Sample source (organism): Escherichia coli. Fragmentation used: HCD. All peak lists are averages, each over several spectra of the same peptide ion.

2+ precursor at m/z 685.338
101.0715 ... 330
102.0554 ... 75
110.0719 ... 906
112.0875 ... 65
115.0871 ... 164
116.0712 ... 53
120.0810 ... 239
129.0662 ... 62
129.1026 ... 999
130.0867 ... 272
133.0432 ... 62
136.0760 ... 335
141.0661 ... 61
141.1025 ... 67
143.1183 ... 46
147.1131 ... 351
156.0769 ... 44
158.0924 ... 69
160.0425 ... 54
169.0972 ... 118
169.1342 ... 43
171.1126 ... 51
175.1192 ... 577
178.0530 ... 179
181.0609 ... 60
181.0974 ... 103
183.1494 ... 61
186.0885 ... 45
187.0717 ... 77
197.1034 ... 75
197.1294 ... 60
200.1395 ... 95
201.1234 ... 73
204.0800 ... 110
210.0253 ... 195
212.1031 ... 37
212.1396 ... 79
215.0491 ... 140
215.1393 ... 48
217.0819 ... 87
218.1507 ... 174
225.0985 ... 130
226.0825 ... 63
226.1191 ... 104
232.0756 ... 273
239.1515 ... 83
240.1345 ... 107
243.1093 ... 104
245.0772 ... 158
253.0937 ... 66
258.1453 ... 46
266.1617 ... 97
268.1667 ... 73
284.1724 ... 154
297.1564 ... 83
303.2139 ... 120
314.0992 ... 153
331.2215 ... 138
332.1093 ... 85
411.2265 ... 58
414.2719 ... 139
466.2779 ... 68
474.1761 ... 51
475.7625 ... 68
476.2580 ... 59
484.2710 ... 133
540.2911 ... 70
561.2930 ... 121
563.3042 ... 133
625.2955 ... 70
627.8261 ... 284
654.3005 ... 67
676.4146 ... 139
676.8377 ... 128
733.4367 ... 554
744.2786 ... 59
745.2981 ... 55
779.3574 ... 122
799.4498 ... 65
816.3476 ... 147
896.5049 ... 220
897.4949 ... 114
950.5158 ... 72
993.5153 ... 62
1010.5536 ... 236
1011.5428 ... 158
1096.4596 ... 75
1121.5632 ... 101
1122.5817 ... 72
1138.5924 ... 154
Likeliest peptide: AC[+57.0215]QNYGPLYKR (confident, 99%)
Modifications: carbamidomethylation on C2 | Molecular formula: C60H92N18O17S | Calculated monoisotopic mass: 1368.6609 Da | Cleavages seen: 7 of 10 | Protein match: L-fucose isomerase (fucI, P69922) | Species: Escherichia coli | Residues the ladder does not order: A1-C2, Q3-N4, P7-L8
Peak labels: y1+ = 175.1192; y6+ = 733.4367; imm. Y = 136.0760; imm. Q = 101.0715; b2+ = 232.0756; y7+ = 896.5049; y9+ = 1138.5924; y5+ = 676.4146; y9-NH3++ = 561.2930; y2+ = 303.2139; y7+ isotope = 897.4949; a2+ = 204.0800; int. GPL = 268.1667; y1-NH3+ = 158.0924; y3+ = 466.2779; imm. R-NH3 = 112.0875; imm. C(cam) = 133.0432; y8-NH3+ = 993.5153; b4+ = 474.1761